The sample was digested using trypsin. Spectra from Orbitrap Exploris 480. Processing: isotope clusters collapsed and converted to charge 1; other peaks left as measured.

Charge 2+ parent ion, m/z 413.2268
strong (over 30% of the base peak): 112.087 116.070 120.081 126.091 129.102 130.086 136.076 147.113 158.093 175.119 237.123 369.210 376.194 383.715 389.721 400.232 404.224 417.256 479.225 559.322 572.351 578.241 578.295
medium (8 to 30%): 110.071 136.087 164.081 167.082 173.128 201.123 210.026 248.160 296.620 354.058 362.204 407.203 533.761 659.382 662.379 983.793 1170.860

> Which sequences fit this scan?
[+26.0157]-HSDLVTK
Confidence: fairly high
Close rivals: none found

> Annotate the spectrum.
y1: 147.113
y2: 248.160
y6: 662.379
b1: 164.081
b4: 479.225
b5: 578.295
y1-H2O: 129.102
y1-NH3: 130.086
a1: 136.087
prec-H2O++: 404.224
imm. H: 110.071

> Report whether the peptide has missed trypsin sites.
The peptide contains none.

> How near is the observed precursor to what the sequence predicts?
By calculation the m/z is 413.2269, which means an error of -0.2 ppm.